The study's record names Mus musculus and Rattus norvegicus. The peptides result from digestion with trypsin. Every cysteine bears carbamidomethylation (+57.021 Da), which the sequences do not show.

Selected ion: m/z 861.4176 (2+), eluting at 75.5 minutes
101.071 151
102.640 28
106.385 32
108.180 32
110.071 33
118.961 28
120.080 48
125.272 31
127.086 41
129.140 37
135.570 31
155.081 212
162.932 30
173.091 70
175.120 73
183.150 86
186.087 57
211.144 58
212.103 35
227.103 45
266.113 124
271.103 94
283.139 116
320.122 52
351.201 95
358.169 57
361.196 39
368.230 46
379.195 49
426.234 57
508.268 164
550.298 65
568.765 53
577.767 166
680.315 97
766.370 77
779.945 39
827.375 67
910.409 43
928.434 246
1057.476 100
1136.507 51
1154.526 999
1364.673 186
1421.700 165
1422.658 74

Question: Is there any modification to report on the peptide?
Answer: None.

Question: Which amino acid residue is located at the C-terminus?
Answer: It is arginine (R).

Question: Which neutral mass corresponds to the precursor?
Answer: 1720.821 Da [(m/z − 1.00728) × 2].

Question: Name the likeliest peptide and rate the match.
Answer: ATQGPLPETFGDFWR
Match confidence: 0.99

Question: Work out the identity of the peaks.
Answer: 1154.526 -> y9; 928.434 -> y7; 155.081 -> b2-H2O; 1364.673 -> y11; 577.767 -> y9 2+; 1421.700 -> y12; 508.268 -> y3; 101.071 -> immonium Q; 283.139 -> b3-H2O; 1057.476 -> y8; 680.315 -> y5; 183.150 -> int(PL-CO); 766.370 -> y13-H2O 2+; 175.120 -> y1; 173.091 -> b2; 827.375 -> y6; 550.298 -> b6-H2O; 211.144 -> int(PL); 186.087 -> int(QG); 358.169 -> b4; 568.765 -> y9-H2O 2+; 320.122 -> int(FGD); 1136.507 -> y9-H2O; 120.080 -> immonium F; 227.103 -> int(PE); 910.409 -> y7-H2O; 361.196 -> y2

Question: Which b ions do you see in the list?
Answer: b2 and b4.

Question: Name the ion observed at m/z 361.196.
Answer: The signal at m/z 361.196 is annotated y2: the last 2 residues (WR), charge 1+.

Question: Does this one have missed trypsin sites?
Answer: No missed cleavages.